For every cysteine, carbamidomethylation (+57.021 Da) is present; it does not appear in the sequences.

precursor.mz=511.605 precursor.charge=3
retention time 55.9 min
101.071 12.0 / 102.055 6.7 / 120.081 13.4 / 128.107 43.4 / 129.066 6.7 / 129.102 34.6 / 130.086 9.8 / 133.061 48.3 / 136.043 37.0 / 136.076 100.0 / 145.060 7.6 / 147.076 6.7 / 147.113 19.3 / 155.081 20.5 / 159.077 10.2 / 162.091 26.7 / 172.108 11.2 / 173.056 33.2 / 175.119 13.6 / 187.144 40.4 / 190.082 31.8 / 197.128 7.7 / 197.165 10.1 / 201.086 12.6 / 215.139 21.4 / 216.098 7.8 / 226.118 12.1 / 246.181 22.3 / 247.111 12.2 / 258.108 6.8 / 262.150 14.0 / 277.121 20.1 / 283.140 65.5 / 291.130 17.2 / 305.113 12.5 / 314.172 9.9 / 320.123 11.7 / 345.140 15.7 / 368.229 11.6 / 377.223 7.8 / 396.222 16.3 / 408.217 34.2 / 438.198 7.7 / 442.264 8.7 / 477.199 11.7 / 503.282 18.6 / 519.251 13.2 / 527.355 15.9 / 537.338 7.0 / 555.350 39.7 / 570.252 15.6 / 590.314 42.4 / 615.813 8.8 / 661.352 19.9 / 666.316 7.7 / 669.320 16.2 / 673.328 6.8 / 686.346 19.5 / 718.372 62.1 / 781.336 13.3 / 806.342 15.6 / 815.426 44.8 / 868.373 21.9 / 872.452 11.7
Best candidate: KIAELM(diox)PGASGAEVK (90%)
Elemental formula: C65H113N17O23S
Intensity explained: 30%
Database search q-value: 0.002
Source protein: 26S proteasome regulatory subunit 8 (PSMC5, P62195)
Residues: 346-360
Organism: Homo sapiens
Order not shown by the fragments: K1-E4, M6-P7, G11-E13
Peak annotations: 147.113 y1, 246.181 y2, 503.282 y5, 590.314 y6, 661.352 y7, 442.264 b4, 555.350 b5, 815.426 b7, 408.217 b7++, 872.452 b8, 129.102 y1-H2O, 130.086 y1-NH3, 537.338 b5-H2O, 527.355 a5, 216.098 internal GAS, 226.118 internal PGA, 258.108 internal GAE, 314.172 internal IAE, 345.140 internal SGAE, 477.199 internal AELM(diox), 102.055 imm(E)

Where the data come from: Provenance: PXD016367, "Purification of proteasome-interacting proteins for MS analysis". Organism: Homo sapiens. The study screens for proteins that interact with the proteasome in human HCT116 cells. Cells with an endogenous PSMD6-EGFP-3xFLAG knock-in and untagged wild-type cells were formaldehyde cross-linked, and proteasome complexes were affinity-purified with anti-FLAG beads for LC-MS/MS, with wild type as the background control. Proteolysis: trypsin. Instrument = Q Exactive; fragmentation = HCD.